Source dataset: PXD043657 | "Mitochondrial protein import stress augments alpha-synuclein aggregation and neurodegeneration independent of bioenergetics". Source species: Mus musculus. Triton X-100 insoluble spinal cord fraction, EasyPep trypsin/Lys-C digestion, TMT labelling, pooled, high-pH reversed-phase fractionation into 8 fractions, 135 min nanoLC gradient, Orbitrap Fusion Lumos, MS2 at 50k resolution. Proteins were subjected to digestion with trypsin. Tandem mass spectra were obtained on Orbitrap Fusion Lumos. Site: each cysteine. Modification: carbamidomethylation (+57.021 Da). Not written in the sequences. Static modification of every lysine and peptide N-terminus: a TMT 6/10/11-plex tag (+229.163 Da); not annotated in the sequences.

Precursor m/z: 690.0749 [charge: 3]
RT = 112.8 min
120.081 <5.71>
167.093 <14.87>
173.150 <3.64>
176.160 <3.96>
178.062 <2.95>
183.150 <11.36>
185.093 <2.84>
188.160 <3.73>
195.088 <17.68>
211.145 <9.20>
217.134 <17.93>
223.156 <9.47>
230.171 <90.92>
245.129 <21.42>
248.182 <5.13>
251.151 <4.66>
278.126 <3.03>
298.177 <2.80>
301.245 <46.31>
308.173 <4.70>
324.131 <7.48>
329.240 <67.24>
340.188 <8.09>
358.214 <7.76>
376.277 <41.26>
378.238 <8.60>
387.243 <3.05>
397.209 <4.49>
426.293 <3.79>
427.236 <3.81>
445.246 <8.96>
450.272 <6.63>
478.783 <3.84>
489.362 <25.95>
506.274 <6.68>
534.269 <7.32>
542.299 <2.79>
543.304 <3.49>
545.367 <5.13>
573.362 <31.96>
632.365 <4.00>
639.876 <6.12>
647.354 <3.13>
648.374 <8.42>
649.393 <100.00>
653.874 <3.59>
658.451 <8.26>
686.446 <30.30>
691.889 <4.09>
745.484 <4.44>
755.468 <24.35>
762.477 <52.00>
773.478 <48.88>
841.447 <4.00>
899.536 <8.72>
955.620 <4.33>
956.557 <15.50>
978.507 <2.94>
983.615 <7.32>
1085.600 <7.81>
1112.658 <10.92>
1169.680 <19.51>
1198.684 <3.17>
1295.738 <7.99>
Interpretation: VPFLSPLEGHICLK (confidence 99%)
Precursor error: +3.5 ppm | Explained intensity: 94% | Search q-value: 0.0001 | Order not shown by the fragments: none
Peak identities:
immonium F 120.081
GH-CO internal 167.093
PL-CO internal 183.150
SP internal 185.093
GH internal 195.088
PL internal 211.145
PF-CO internal 217.134
HI-CO internal 223.156
tag ion 230.171
PF internal 245.129
HI internal 251.151
LSP internal 298.177
a1 301.245
GHI internal 308.173
EGH internal 324.131
b1 329.240
PLE internal 340.188
PFL internal 358.214
y1 376.277
PLEG internal 397.209
b2 426.293
PFLS internal 445.246
y5 2+ 450.272
y6 2+ 478.783
y2 489.362
PLEGH internal 534.269
PFLSP internal 542.299
y7 2+ 543.304
a3 545.367
b3 573.362
y3-NH3 632.365
PLEGHI internal 647.354
y9 2+ 648.374
y3 649.393
b10 2+ 653.874
a4 658.451
b4 686.446
y10 2+ 691.889
a5 745.484
b5-H2O 755.468
y4 762.477
b5 773.478
y5 899.536
a7 955.620
y6 956.557
b7 983.615
y7 1085.600
b8 1112.658
b9 1169.680
y8 1198.684
y9 1295.738